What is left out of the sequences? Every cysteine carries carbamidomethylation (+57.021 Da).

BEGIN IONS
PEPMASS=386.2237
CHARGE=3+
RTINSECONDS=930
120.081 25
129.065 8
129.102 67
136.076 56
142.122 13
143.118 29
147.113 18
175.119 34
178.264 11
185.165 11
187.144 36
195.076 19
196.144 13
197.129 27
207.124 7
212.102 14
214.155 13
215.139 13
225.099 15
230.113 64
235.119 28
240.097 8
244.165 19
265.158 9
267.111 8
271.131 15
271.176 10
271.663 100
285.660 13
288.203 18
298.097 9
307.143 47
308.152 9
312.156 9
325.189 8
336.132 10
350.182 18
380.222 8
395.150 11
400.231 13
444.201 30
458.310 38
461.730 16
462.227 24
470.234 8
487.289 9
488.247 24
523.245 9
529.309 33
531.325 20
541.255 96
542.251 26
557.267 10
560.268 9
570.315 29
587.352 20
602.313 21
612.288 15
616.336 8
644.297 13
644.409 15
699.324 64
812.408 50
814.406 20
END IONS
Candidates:
  IRYHEAVLR	98%
Mods: none
Formula: C52H85N17O13
Cleavages seen: 4 of 8
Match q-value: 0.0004
From protein: Kynurenine 3-monooxygenase (Kmo, Q91WN4)
Location: 406-414
Species: Mus musculus
Order taken from the database: I1-H4, A6-V7
Ion assignments:
136.08  imm. Y
458.31  y4
175.12  y1
570.32  b4
587.35  y5
288.20  y2
350.18  b5^2
285.66  b4^2
271.18  y2-17
380.22  p-18^3
Likely also present: ITQLSAPHCK, 3+, precursor 385.54. Ions: y1 147.11, b2 215.14, y2 307.14, y3 444.20, y4 541.26, y5 612.29, y6 699.32, y7 812.41

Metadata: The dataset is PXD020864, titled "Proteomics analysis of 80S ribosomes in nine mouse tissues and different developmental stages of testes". Sampled organism(s): Mus musculus. Proteolysis was carried out with trypsin. These are HCD spectra acquired on Orbitrap Fusion Lumos.